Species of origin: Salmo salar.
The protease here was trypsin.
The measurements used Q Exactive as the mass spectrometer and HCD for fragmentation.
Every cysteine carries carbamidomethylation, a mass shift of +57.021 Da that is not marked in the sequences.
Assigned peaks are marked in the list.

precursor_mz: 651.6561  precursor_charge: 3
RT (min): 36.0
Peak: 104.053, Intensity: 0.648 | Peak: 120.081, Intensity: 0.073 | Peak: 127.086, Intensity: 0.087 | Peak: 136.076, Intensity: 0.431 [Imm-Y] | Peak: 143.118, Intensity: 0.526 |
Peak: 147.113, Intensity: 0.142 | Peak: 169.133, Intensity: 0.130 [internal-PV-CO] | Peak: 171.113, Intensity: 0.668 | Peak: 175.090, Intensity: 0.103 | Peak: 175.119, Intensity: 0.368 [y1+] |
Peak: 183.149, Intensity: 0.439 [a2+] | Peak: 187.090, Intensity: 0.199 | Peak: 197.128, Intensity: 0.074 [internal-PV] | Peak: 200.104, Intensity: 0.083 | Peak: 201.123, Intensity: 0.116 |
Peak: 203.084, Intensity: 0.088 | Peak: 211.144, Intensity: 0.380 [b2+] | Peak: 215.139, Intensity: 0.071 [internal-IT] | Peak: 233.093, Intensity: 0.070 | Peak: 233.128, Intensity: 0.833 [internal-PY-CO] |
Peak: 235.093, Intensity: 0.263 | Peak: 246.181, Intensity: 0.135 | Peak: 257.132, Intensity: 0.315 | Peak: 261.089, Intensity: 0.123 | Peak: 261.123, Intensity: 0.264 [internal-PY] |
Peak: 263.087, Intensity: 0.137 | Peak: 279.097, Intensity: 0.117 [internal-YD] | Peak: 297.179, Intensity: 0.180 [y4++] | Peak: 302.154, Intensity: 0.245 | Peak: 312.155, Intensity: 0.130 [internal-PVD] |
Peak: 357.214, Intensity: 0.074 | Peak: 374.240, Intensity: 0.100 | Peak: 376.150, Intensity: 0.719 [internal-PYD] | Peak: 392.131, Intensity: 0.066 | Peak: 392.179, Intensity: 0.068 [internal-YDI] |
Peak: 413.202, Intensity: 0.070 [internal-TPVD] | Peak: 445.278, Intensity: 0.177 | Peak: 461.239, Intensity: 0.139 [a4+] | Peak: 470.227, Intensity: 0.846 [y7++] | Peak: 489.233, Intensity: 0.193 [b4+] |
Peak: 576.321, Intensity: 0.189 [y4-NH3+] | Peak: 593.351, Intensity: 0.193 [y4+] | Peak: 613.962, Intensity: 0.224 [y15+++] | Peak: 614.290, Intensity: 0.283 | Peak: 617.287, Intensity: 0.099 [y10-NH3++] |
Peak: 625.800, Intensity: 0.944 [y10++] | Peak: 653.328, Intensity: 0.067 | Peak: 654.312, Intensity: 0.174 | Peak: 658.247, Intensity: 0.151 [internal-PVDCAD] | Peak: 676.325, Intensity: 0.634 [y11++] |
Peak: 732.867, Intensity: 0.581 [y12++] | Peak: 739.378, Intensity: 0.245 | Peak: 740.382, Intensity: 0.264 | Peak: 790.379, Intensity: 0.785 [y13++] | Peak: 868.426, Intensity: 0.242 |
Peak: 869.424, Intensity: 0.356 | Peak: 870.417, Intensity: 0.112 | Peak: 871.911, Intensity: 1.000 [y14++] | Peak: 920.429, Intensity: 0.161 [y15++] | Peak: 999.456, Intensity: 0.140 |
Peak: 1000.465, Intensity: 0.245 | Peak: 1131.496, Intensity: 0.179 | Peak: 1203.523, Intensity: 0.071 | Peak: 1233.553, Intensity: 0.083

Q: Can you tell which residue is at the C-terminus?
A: R, that is, arginine.

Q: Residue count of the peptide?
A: 16 amino acid residues.

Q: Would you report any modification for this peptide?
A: No, none to report.

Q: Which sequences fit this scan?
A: LPYDITPVDCADVYRR
ID confidence: 0.99